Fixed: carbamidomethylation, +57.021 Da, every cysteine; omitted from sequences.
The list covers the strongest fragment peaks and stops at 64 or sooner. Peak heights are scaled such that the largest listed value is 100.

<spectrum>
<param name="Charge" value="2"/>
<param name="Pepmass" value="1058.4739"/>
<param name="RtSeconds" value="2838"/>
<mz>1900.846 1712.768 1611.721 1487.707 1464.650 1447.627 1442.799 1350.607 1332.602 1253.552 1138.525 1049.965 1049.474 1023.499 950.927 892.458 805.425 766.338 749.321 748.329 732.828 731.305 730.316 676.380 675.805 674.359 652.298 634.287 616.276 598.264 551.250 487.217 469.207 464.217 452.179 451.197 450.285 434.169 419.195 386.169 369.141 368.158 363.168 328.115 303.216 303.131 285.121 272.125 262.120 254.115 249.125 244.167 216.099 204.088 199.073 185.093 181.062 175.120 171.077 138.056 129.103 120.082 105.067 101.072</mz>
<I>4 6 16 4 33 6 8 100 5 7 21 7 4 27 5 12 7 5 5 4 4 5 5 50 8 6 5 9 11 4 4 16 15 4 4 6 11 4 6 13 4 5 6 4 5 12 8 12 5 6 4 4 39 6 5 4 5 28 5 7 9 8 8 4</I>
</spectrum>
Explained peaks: {"y1 +R": 175.120, "y2 +K": 303.216, "y3 +F": 450.285, "y5 +PE": 676.380, "y6 +E": 805.425, "y7 +S": 892.458, "y8 +M": 1023.499, "y9 +D": 1138.525, "y10 +D": 1253.552, "y11 +P": 1350.607, "y11^2": 675.805, "y12 +N": 1464.650, "y12^2": 732.828, "y13 +F": 1611.721, "y14 +T": 1712.768, "y16 +ST": 1900.846, "y16^2": 950.927, "b2 +SQ": 216.099, "b3 +S": 303.131, "b6 +TTF": 652.298, "b7 +N": 766.338, "y11-H2O": 1332.602, "y12-NH3": 1447.627, "b2-NH3": 199.073, "b3-H2O": 285.121, "b4-H2O": 386.169, "b5-H2O": 487.217, "b6-H2O": 634.287, "b7-H2O": 748.329, "b7-NH3": 749.321, "precursor-H2O^2": 1049.474, "precursor-NH3^2": 1049.965, "int(TF)": 249.125, "int(FN)": 262.120, "int(PDD)": 328.115, "int(TFN)": 363.168, "int(TTFN)": 464.217, "Imm-Q": 101.072, "Imm-F": 120.082}
Rank 1: SQSTTFNPDDMSEPEFKR - 0.99
Mods: none | Formula: C89H134N24O34S | Calculated mass: 2114.9215 Da | Mass error: +5.5 ppm | Bond coverage: 15 of 17 | From protein: Liprin-beta-1 (PPFIBP1, Q86W92) | Measured neutral mass: 2114.933 Da

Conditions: Sampled organism(s): Homo sapiens. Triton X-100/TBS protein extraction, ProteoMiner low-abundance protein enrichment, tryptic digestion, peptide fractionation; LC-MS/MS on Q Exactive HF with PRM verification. Sample details: material: kidney tissue; method: LC-MS/MS, Q Exactive HF. Digestion of the proteins employed trypsin. The experiment used HCD for fragmentation.